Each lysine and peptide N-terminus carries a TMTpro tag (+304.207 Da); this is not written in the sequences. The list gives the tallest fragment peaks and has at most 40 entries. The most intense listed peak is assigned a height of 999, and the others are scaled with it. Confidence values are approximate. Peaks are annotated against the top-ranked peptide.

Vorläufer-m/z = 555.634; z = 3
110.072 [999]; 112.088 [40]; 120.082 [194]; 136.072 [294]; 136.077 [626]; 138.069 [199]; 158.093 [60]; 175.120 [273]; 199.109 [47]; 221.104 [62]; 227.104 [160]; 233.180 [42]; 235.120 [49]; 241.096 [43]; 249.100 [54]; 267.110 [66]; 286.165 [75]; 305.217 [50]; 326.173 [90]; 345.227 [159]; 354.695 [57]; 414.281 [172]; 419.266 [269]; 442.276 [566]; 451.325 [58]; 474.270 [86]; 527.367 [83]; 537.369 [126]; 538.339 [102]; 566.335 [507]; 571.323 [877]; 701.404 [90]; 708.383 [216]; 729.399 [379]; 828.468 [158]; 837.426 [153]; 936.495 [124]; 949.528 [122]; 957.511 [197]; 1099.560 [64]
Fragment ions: H immonium (110.072); R-NH3 immonium (112.088); F immonium (120.082); Y immonium (136.077); y1-NH3 (158.093); y1 (175.120); internal PE-CO (199.109); internal PE (227.104); internal HP (235.120); internal EH-H2O (249.100); internal EH (267.110); y5++ (286.165); intact tag (305.217); internal PEV (326.173); y3 (345.227); y6++ (354.695); y4 (474.270); a2 (538.339); b2 (566.335); y5 (571.323); a3 (701.404); y6 (708.383); b3 (729.399); b4 (828.468); y7 (837.426); y8 (936.495); b5 (957.511); y9 (1099.560)
First choice: NFYVEHPEVAR - almost certain
Modified residues: only the fixed ones; Formula: C70[13C]7H114N18[15N]2O21; Calculated monoisotopic mass: 1663.8643 Da; Explained intensity: 74%; Bond coverage: 8 of 10; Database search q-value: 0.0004; Source protein: Probable ATP-dependent RNA helicase DDX17 (Ddx17, Q501J6); Location: 54-64; Residues the ladder does not order: N1-F2, V9-A10

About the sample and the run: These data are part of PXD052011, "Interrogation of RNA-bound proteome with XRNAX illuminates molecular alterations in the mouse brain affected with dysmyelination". Source organism: Mus musculus. Proteolytic enzyme: trypsin. Measured on Q Exactive HF-X (HCD).